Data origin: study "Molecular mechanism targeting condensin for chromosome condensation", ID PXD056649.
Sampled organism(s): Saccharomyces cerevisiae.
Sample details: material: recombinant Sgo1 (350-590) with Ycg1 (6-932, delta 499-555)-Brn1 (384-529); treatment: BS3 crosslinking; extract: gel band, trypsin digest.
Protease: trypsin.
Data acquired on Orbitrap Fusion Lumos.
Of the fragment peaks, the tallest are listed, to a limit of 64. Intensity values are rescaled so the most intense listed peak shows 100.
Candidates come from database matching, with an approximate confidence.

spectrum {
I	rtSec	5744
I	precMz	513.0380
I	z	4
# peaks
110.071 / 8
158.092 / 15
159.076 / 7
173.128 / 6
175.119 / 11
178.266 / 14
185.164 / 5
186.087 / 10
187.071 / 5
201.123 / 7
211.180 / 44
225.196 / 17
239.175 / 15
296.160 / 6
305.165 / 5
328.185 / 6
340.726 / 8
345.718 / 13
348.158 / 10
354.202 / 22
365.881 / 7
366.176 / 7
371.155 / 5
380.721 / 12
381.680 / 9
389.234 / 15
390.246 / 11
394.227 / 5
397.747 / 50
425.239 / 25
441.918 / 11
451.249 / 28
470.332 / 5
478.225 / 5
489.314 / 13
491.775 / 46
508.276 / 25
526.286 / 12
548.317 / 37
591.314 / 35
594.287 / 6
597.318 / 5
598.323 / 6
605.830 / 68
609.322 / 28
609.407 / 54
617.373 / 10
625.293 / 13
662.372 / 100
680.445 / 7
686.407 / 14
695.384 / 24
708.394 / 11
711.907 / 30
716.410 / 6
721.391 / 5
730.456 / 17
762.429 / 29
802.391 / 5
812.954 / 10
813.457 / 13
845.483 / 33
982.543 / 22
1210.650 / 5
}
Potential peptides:
1. [Delta:H(2)C(2)]-LVDATTVIDIHDLQVSKR - 80%
Identified fragments: 110.071 [imm H] | 158.092 [y1-17] | 159.076 [DA-28 internal] | 173.128 [TV-28 internal] | 175.119 [y1] | 187.071 [DA internal] | 201.123 [TV internal] | 211.180 [a2] | 239.175 [b2] | 328.185 [y8^3+] | 354.202 [b3] | 365.881 [y9^3+] | 366.176 [DIH internal] | 390.246 [y3] | 425.239 [b4] | 441.918 [y11^3+] | 489.314 [y4] | 491.775 [y8^2+] | 508.276 [b5-18] | 526.286 [b5] | 548.317 [y9^2+] | 597.318 [y10-17^2+] | 605.830 [y10^2+] | 609.322 [b6-18] | 617.373 [y5] | 662.372 [y11^2+] | 708.394 [b7-18] | 711.907 [y12^2+] | 730.456 [y6] | 762.429 [y13^2+] | 812.954 [y14^2+] | 813.457 [y14^2+ 13C] | 845.483 [y7] | 982.543 [y8] | 1210.650 [y10]